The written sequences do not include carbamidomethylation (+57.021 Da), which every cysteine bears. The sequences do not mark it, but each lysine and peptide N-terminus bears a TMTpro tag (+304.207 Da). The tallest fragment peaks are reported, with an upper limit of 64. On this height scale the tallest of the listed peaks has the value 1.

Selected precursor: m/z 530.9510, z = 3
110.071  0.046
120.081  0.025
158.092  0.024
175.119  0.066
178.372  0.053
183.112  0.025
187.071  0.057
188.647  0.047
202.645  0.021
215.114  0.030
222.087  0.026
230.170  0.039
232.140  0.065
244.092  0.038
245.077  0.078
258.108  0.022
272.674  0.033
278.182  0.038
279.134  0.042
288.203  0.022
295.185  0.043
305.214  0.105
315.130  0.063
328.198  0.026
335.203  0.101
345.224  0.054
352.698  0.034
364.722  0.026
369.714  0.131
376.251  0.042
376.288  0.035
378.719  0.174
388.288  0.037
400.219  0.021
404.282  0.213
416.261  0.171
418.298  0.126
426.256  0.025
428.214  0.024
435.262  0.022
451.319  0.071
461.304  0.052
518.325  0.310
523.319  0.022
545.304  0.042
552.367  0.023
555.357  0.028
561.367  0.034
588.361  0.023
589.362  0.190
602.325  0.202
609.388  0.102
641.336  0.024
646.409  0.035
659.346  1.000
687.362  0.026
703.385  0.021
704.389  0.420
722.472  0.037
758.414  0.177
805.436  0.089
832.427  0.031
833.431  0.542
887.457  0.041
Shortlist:
1. VNADEVGGEALGR (0.99)
Mods: only the fixed ones
Monoisotopic mass: 1589.8334 Da
Intensity explained: 71%
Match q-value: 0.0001
Observed mass: 1589.831 Da
Order taken from the database: none
Marked peaks:
659.35 y7
833.43 b5
704.39 b4
518.33 b2
404.28 b1
602.33 y6
589.36 b3
758.41 y8
416.26 y4
305.21 whole tag
805.44 a5
245.08 DE internal
175.12 y1
232.14 y2
315.13 GGEA internal
187.07 AD internal
345.22 y3
545.30 y5
887.46 y9
244.09 GGE internal
376.29 a1
561.37 a3
215.11 y2-NH3
328.20 y3-NH3
687.36 b4-NH3
158.09 y1-NH3
641.34 y7-H2O
258.11 GEA internal

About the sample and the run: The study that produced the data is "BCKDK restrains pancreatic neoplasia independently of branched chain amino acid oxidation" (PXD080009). This sample is of Mus musculus origin. The proteins had been digested by trypsin. Note that the data were acquired on Orbitrap Fusion Lumos with HCD fragmentation.